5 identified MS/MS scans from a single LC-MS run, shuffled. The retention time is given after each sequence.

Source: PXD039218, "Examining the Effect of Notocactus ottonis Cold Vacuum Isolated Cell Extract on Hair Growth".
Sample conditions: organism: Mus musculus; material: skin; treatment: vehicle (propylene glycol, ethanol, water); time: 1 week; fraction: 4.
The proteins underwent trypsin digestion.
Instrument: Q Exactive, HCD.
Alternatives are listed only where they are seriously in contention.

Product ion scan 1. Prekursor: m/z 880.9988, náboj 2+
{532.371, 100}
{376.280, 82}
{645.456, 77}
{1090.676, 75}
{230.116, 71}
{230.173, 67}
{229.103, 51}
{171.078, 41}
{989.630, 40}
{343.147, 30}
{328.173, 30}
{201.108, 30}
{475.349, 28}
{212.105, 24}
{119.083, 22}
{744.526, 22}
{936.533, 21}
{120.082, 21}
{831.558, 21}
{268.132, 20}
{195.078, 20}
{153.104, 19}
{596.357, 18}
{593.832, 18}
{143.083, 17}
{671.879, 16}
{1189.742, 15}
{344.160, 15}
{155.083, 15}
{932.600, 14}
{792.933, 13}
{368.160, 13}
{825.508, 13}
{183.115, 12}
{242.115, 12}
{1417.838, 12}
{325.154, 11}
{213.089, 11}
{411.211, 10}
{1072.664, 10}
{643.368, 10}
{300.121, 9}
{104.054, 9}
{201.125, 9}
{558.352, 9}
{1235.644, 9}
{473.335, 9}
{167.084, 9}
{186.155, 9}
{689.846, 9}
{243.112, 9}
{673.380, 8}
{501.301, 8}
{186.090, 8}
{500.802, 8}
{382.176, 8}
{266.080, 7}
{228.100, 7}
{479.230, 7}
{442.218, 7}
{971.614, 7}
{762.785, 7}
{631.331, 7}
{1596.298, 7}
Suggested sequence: TQNPMVTGTSVLGVK[TMT6plex]
Chance of being right: 0.99
Other possibilities: n/a
Peak assignments: 376.280 = y1, 475.349 = y2, 532.371 = y3, 645.456 = y4, 744.526 = y5, 831.558 = y6, 932.600 = y7, 989.630 = y8, 1090.676 = y9, 1189.742 = y10, 1417.838 = y12, 230.116 = b2, 344.160 = b3, 971.614 = y8-H2O, 1072.664 = y9-H2O, 212.105 = b2-H2O, 213.089 = b2-NH3, 183.115 = internal VT-H2O, 201.108 = internal PM-CO, 201.125 = internal VT, 229.103 = internal PM, 243.112 = internal QN, 328.173 = internal PMV, 343.147 = internal NPM, 442.218 = internal NPMV, 104.054 = imm. M, 230.173 = intact tag
Elution time: 58.2 minutes

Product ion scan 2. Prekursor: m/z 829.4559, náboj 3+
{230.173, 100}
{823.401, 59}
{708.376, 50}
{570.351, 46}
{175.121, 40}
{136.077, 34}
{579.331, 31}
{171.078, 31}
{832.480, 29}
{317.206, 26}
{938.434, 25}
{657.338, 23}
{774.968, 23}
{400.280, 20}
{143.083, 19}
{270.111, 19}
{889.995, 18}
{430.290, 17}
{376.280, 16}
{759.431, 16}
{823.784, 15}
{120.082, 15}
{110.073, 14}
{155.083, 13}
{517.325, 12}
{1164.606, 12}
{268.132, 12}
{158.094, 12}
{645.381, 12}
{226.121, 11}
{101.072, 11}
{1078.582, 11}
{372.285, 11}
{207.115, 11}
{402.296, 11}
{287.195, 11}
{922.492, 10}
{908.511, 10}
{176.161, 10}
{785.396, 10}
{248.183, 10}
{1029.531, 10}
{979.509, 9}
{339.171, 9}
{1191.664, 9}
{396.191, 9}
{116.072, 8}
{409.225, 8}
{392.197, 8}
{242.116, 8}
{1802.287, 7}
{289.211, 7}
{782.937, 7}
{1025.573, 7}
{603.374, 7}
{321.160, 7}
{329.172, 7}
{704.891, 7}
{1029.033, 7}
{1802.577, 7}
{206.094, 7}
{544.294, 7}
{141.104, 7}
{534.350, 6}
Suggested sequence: [TMT6plex]-SLSQNYGVLK[TMT6plex]N[Deamidated]DEGIAYR
Chance of being right: 0.99
Other possibilities: n/a
Peak assignments: 175.121 = y1, 409.225 = y3, 579.331 = y5, 708.376 = y6, 823.401 = y7, 938.434 = y8, 704.891 = y10(2+), 782.937 = y12(2+), 1029.033 = y16(2+), 317.206 = b1, 430.290 = b2, 517.325 = b3, 645.381 = b4, 759.431 = b5, 922.492 = b6, 979.509 = b7, 1078.582 = b8, 1191.664 = b9, 774.968 = b10(2+), 832.480 = b11(2+), 889.995 = b12(2+), 158.094 = y1-NH3, 321.160 = y2-NH3, 392.197 = y3-NH3, 289.211 = a1, 402.296 = a2, 823.784 = precursor-NH3(3+), 101.072 = imm. Q, 136.077 = imm. Y, 230.173 = intact tag, 1029.531 = y16(2+) isotope
Elution time: 58.8 minutes

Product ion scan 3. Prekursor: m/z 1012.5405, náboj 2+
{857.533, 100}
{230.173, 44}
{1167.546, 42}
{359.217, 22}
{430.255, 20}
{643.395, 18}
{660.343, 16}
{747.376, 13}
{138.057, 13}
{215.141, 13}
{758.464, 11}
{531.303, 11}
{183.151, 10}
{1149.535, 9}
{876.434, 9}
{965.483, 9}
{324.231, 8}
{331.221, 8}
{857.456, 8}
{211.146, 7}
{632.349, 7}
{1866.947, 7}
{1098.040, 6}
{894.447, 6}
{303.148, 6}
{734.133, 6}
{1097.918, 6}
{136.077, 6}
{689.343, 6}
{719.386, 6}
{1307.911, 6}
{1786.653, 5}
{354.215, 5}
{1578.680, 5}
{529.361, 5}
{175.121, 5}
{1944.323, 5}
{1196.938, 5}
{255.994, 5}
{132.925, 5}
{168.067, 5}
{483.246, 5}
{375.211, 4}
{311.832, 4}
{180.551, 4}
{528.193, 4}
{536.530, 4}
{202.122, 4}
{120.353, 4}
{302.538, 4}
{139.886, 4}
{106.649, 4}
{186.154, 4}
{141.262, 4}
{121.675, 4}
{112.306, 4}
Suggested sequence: [TMT6plex]-EATESFASDPILYRPV
Chance of being right: 0.99
Other possibilities: n/a
Peak assignments: 215.141 = y2, 857.533 = y7, 359.217 = b1, 430.255 = b2, 531.303 = b3, 660.343 = b4, 747.376 = b5, 894.447 = b6, 965.483 = b7, 1167.546 = b9, 354.215 = y3-NH3, 876.434 = b6-H2O, 1149.535 = b9-H2O, 331.221 = a1, 632.349 = a4, 719.386 = a5, 183.151 = internal PI-CO, 211.146 = internal PI, 324.231 = internal PIL, 643.395 = internal PILYR, 136.077 = imm. Y, 230.173 = intact tag
Elution time: 76.4 minutes

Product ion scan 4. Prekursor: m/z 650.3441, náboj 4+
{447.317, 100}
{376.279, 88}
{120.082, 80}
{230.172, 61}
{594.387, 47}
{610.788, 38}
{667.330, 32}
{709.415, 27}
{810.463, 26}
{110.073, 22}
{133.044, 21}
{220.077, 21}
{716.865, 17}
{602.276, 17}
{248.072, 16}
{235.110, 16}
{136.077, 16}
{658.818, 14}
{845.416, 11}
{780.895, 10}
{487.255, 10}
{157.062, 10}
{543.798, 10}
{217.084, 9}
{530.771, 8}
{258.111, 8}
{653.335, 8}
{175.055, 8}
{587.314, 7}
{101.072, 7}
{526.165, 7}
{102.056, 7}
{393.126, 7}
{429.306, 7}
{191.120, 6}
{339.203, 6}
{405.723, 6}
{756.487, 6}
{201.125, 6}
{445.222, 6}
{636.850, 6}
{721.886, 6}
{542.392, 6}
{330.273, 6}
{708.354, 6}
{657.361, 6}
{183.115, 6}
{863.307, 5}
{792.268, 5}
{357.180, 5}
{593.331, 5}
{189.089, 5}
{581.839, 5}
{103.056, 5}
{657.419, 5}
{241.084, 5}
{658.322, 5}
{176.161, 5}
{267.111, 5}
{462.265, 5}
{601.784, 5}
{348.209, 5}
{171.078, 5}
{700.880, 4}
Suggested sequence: C[Carbamidomethyl]SYDEHAK[TMT6plex]LVQEVTDFAK[TMT6plex]
Chance of being right: 0.99
Other possibilities: n/a
Peak assignments: 376.279 = y1, 447.317 = y2, 594.387 = y3, 709.415 = y4, 810.463 = y5, 248.072 = b2, 526.165 = b4, 792.268 = b6, 863.307 = b7, 610.788 = b8(2+), 667.330 = b9(2+), 445.222 = b9(3+), 716.865 = b10(2+), 780.895 = b11(2+), 845.416 = b12(2+), 429.306 = y2-H2O, 393.126 = b3-H2O, 601.784 = b8-H2O(2+), 602.276 = b8-NH3(2+), 658.322 = b9-H2O(2+), 658.818 = b9-NH3(2+), 708.354 = b10-NH3(2+), 133.044 = a1, 220.077 = a2, 183.115 = internal VT-H2O, 189.089 = internal TD-CO, 201.125 = internal VT, 217.084 = internal TD, 258.111 = internal QE, 267.111 = internal EH, 357.180 = internal VQE, 542.392 = internal AK[TMT6plex]L, 101.072 = imm. Q, 102.056 = imm. E, 110.073 = imm. H, 120.082 = imm. F, 136.077 = imm. Y, 230.172 = intact tag
Elution time: 62.9 minutes

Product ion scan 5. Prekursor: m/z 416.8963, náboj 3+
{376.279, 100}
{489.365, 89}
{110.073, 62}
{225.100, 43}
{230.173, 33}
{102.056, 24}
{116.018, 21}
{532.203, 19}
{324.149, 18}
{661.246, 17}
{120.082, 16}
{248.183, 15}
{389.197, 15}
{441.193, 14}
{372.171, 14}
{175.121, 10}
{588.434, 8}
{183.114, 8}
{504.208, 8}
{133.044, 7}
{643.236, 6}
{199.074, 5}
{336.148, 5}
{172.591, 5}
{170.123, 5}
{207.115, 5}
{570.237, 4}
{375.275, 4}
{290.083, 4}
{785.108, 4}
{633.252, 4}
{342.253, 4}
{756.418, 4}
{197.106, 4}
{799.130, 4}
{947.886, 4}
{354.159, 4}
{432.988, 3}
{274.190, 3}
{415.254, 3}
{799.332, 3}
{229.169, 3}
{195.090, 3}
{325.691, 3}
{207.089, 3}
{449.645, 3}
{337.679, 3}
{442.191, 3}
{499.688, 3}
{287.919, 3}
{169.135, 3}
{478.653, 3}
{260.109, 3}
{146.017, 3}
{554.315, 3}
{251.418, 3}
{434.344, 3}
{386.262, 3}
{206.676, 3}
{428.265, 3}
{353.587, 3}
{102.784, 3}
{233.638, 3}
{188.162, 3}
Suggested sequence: HSFC[Carbamidomethyl]EVLK[TMT6plex]
Chance of being right: 0.99
Other possibilities: n/a
Peak assignments: 376.279 = y1, 489.365 = y2, 588.434 = y3, 225.100 = b2, 372.171 = b3, 532.203 = b4, 661.246 = b5, 207.089 = b2-H2O, 354.159 = b3-H2O, 643.236 = b5-H2O, 197.106 = a2, 504.208 = a4, 633.252 = a5, 290.083 = internal C[Carbamidomethyl]E, 102.056 = imm. E, 110.073 = imm. H, 120.082 = imm. F, 133.044 = imm. C(cam), 230.173 = intact tag
Elution time: 30.6 minutes